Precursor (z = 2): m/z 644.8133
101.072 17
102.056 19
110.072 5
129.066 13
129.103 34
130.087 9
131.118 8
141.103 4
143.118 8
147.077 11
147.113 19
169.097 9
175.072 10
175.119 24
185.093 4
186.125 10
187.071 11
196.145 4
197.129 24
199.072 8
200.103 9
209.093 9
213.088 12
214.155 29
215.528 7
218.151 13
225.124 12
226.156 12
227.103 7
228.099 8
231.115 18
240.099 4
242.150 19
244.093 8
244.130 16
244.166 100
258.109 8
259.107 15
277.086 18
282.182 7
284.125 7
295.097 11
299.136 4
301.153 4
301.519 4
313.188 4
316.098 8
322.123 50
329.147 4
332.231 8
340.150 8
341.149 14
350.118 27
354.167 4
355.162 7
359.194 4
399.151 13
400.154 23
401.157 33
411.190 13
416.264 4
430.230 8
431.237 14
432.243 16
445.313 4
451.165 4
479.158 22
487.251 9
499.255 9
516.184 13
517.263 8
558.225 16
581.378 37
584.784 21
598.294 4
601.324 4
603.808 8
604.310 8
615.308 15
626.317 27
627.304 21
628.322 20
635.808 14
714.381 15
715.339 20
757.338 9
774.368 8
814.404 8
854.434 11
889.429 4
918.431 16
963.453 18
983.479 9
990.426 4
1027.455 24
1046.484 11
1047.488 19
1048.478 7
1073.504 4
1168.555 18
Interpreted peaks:
101.072	a1+
102.056	imm. E
129.103	y1-H2O+
130.087	y1-NH3+
147.113	y1+
214.155	a2+
225.124	b2-NH3+
226.156	y2-H2O+
242.150	b2+
244.166	y2+
341.149	QDP internal
354.167	b3-NH3+
359.194	y3+
411.190	b4-NH3+
487.251	y4+
558.225	b5-NH3+
598.294	y5-NH3+
615.308	y5+
635.808	precursor-H2O++
714.381	y6+
854.434	y8-CH4SO+
918.431	y8+
983.479	y9-CH4SO+
1027.455	b9-H2O+
1047.488	y9+
Match: QLEGM[Oxidation]VQQDPK
Estimated probability: 99%
Calculated mass: 1287.6129 Da; Matched intensity: 34%; Bond coverage: 8 of 10

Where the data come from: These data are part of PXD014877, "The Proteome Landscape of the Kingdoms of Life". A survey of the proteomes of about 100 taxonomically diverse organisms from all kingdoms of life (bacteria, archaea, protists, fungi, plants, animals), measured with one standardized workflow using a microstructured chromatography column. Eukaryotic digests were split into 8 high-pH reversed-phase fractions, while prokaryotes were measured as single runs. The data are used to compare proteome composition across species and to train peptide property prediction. Conditions of this sample: organism: Gallus gallus; fraction: high-pH fraction 7. Proteolysis: trypsin. Setup: Q Exactive, HCD.